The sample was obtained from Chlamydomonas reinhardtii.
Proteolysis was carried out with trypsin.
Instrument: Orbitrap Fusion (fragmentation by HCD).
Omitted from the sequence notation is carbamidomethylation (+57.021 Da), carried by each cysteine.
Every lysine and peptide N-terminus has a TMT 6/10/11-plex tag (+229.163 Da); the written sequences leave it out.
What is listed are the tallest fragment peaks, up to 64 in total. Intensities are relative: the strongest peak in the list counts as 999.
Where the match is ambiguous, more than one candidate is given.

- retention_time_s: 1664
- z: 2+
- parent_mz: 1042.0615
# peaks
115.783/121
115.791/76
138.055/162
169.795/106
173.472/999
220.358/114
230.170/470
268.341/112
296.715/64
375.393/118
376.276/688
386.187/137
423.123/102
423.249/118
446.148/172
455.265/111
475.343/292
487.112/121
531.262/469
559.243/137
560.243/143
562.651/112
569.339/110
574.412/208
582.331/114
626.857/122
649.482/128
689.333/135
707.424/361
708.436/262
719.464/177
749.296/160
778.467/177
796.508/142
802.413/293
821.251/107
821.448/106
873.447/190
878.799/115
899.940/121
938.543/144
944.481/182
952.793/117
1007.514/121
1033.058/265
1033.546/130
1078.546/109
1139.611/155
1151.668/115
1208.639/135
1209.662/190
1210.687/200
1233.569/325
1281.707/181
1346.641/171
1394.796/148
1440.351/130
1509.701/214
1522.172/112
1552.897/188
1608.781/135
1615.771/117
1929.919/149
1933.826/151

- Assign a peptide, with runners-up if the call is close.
  - EGDTGLAACELYVVK (confidence 99%)

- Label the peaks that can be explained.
  cleaved tag at 230.170; y1 at 376.276; y2 at 475.343; b3 at 531.262; y3 at 574.412; b5 at 689.333; y4-18 at 719.464; b6 at 802.413; b7 at 873.447; b8 at 944.481; precursor-18^2 at 1033.058; precursor-17^2 at 1033.546; y7 at 1139.611; y8 at 1210.687; b10 at 1233.569; y9 at 1281.707; b11 at 1346.641; y10 at 1394.796; b12 at 1509.701; b13 at 1608.781

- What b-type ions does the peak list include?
  b3, b5, b6, b7, b8, b10, b11, b12 and b13.

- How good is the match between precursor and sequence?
  With a calculated m/z of 1042.0609, the error comes to +0.6 ppm.

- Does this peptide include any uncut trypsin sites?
  None were missed.

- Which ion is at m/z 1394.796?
  The signal at m/z 1394.796 is annotated y10: the last 10 residues (LAACELYVVK), charge 1+.